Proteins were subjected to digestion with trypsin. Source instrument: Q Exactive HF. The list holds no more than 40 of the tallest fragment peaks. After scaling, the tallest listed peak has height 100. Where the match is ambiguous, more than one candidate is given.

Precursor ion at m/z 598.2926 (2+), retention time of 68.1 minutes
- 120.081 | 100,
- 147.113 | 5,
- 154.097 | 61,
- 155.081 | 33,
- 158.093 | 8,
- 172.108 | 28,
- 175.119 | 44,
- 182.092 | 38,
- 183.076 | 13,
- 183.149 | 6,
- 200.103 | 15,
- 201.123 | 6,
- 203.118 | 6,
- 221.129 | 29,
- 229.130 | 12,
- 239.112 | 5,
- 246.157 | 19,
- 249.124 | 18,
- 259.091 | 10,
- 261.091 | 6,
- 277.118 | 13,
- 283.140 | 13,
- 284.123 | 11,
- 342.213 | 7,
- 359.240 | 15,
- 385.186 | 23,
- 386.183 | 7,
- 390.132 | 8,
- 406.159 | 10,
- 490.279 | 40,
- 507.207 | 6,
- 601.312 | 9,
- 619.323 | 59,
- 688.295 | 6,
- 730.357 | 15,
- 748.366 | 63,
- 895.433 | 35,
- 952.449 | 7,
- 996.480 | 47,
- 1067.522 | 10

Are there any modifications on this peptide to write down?
No, there is none to report.

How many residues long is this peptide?
Number of residues: 10.

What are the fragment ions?
120.081 -> F immonium | 158.093 -> y1-NH3 | 172.108 -> a2 | 175.119 -> y1 | 182.092 -> b2-H2O | 183.076 -> b2-NH3 | 200.103 -> b2 | 221.129 -> int. TF-CO | 229.130 -> y2-NH3 | 246.157 -> y2 | 249.124 -> int. TF | 259.091 -> int. EE | 261.091 -> int. EM | 277.118 -> int. FE | 283.140 -> b3-H2O | 284.123 -> b3-NH3 | 342.213 -> y3-NH3 | 359.240 -> y3 | 390.132 -> int. EEM | 406.159 -> int. FEE | 490.279 -> y4 | 507.207 -> int. TFEE | 601.312 -> y5-H2O | 619.323 -> y5 | 688.295 -> b6-H2O | 730.357 -> y6-H2O | 748.366 -> y6 | 895.433 -> y7 | 996.480 -> y8 | 1067.522 -> y9

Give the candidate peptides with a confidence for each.
* QATFEEMIAR (99%)

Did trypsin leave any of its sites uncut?
No missed sites.

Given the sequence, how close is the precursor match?
Computed m/z 598.2924, giving +0.3 ppm error.

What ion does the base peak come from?
m/z: 120.081 | Ion: F immonium | Description: the immonium ion of phenylalanine

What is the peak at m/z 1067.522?
The ion at m/z 1067.522 is y9, corresponding to the last 9 residues (ATFEEMIAR), charge 1+.